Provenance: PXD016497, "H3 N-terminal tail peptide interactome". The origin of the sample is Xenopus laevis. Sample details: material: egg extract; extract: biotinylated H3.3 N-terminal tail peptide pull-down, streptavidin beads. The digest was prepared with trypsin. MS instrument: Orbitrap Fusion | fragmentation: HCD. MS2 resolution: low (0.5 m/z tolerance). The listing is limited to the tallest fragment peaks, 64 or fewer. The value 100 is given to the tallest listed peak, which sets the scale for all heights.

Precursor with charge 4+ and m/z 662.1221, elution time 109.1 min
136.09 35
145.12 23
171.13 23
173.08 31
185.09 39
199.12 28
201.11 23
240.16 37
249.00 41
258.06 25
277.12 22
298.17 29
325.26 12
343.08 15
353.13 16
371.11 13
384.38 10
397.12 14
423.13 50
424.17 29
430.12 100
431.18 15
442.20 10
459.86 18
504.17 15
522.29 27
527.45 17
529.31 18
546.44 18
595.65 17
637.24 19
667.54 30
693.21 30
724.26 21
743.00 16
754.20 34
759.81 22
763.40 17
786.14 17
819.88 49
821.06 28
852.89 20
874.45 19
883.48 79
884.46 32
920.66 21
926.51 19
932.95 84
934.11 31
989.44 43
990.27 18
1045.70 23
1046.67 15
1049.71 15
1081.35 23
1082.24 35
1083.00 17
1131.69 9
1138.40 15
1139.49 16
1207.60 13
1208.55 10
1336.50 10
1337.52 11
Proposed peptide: LGSLIALLVEEGQDWKQVHVPSVK
Chance of being right: 99%
Lower-ranked matches: nothing close
Mods: none | Precursor error: +0.2 ppm | Source protein: Dihydrolipoamide acetyltransferase component of pyruvate dehydrogenase complex (pdhx.L, Q68FJ5)
Annotation: 171.13 is b2, 240.16 is b3-H2O, 258.06 is b3, 353.13 is b4-H2O, 371.11 is b4, 430.12 is y4, 431.18 is y4 M+1, 529.31 is y5, 546.44 is y14³⁺, 754.20 is y13²⁺, 763.40 is b8-H2O, 874.45 is y15-H2O²⁺, 883.48 is y15²⁺, 932.95 is y16²⁺, 989.44 is y17²⁺, 1081.35 is y19²⁺, 1138.40 is y20²⁺ or b11, 1207.60 is y10, 1208.55 is y10 M+1